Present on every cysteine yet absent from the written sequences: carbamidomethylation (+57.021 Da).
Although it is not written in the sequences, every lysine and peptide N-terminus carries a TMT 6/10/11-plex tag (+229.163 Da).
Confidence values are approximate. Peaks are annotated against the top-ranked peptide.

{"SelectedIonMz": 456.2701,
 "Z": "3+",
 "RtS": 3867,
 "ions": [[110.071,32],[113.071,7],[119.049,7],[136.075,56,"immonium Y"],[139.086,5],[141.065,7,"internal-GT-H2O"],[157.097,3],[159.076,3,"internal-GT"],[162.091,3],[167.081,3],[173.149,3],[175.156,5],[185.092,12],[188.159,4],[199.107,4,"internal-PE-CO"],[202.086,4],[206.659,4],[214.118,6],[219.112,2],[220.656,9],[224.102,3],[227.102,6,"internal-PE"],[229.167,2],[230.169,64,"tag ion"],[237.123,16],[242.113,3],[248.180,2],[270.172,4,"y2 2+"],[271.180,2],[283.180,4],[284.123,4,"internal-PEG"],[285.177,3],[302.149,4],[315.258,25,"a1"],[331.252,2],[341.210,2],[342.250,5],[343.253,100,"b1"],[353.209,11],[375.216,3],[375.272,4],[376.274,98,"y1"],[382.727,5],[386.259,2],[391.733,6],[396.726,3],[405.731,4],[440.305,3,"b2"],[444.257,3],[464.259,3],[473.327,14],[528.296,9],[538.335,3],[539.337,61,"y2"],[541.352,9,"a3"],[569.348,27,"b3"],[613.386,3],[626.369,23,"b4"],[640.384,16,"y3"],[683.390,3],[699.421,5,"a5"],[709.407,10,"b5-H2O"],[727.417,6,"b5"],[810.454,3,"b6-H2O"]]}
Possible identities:
- LPEGTTYK (confidence 99%)
Modifications: only the fixed ones
Molecular formula: C57[13C]8H105N11[15N]2O18
Calculated mass: 1365.7910 Da
Precursor mass error: -1.8 ppm
Share of listed intensity explained: 70%
Bonds covered: 7 of 7
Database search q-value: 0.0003
Source protein: Serotransferrin (TF, A0ABI7XZV6)
Organism: Felis catus
Measured neutral mass: 1365.788 Da

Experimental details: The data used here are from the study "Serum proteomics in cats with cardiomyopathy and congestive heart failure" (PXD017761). Sample species: Felis catus. Sample details: material: serum. The proteins were cleaved with trypsin. Run on Q Exactive.